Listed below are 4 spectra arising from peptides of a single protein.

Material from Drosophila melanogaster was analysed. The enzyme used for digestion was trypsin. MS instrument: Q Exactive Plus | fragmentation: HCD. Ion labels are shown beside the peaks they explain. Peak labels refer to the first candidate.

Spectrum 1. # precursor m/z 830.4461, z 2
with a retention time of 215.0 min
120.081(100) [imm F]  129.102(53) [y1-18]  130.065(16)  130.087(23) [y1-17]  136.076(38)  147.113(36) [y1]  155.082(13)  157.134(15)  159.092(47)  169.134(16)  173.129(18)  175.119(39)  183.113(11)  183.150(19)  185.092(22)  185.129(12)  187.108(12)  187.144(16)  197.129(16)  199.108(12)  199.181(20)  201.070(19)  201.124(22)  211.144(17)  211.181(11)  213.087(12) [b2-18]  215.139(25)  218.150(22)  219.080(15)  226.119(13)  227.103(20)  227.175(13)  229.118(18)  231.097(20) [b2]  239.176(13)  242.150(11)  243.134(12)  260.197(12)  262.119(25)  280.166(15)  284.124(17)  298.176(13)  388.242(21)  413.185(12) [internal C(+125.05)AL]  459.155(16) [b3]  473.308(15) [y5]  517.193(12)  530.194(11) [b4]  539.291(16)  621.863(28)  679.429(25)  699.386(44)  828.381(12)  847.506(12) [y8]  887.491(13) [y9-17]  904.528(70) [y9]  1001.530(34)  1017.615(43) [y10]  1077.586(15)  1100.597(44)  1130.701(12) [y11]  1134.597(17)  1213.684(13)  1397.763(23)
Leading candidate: TEC(+125.05)ALLGFVQGLGVK - confident, 99%

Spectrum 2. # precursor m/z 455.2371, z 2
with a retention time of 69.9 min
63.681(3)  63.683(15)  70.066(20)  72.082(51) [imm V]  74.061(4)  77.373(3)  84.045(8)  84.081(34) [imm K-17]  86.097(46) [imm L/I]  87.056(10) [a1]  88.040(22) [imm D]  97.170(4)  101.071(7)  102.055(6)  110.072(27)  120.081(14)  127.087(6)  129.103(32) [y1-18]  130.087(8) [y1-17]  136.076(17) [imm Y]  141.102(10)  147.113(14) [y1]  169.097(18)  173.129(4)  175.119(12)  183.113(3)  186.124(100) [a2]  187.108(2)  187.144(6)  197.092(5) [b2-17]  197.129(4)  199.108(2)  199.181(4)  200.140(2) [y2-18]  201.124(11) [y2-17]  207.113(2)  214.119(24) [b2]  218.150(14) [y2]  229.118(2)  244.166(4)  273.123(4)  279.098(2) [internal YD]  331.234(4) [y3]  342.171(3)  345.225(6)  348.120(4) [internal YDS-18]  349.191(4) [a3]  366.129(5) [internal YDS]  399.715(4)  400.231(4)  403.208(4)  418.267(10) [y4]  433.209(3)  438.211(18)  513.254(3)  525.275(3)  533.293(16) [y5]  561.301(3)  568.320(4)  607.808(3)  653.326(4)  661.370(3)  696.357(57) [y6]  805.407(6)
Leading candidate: NVYDSIAK - confident, 99%

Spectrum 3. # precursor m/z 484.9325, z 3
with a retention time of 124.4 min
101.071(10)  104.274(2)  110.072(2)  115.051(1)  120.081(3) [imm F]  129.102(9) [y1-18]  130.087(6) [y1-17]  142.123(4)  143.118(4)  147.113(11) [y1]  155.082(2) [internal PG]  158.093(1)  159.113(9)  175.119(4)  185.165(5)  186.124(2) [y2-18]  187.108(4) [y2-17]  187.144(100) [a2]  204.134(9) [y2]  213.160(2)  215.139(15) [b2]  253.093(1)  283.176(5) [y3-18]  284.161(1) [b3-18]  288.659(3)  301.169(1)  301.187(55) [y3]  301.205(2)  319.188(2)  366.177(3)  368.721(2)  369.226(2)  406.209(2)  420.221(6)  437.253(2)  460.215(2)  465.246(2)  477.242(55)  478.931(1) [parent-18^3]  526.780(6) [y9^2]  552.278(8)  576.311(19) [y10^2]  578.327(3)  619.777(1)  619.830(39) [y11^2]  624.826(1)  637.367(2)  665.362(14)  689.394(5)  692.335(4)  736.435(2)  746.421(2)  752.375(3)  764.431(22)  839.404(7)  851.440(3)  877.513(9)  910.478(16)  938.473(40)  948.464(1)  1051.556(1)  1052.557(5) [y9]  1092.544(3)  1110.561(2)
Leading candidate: TISVAYRDFVPGK - confident, 99%
Probable co-eluting peptide: SVIHDIVLVGGSTR, charge 3, m/z 484.94; its peaks: y1 175.119, y4 420.221, b4 437.253, y5 477.242, b5 552.278, b6 665.362, y7 689.394, b7 764.431, b8 877.513

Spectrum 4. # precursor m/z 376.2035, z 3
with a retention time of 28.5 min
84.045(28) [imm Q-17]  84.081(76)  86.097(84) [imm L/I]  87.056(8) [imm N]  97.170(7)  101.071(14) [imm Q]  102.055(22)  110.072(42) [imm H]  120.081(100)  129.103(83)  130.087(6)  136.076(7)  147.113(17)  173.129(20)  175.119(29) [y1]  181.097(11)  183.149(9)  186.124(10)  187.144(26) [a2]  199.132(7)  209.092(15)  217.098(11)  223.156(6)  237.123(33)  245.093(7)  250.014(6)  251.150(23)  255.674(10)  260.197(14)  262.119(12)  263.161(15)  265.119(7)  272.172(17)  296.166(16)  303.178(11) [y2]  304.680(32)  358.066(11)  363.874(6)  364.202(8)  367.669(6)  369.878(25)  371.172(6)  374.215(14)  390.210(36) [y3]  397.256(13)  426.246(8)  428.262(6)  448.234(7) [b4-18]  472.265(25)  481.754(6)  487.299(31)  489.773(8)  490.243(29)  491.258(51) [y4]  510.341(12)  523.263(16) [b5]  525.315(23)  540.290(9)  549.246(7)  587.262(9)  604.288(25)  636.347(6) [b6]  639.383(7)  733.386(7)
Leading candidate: TLHNGLTSQR - confident, 99%

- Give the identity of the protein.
  Calcium-transporting ATPase (PMCA, Q59DP9).

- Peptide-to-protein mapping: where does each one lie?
  TECALLGFVQGLGVK (529-543), TISVAYRDFVPGK (631-643), NVYDSIAK (840-847), TLHNGLTSQR (1204-1213).

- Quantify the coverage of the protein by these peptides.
  46 of 1255 amino acid residues (4%).